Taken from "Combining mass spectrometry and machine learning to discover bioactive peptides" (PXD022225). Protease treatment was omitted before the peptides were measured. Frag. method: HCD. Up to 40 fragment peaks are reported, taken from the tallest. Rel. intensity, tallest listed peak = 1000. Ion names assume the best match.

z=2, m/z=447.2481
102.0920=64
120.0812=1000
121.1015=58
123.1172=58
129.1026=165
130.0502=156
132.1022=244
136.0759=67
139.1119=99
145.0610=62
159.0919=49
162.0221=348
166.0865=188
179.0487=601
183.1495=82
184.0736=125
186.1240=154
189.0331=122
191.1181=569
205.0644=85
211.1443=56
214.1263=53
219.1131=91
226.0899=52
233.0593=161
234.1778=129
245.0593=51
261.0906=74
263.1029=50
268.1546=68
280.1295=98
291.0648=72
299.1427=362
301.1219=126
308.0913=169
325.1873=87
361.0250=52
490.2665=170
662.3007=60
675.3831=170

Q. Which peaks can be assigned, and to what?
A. 120.0812 immonium F, 166.0865 y1, 191.1181 a2, 219.1131 b2, 263.1029 y2-NH3, 280.1295 y2, 325.1873 int PIN, 490.2665 y4, 675.3831 y6

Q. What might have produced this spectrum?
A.
* AFGKPINF	firm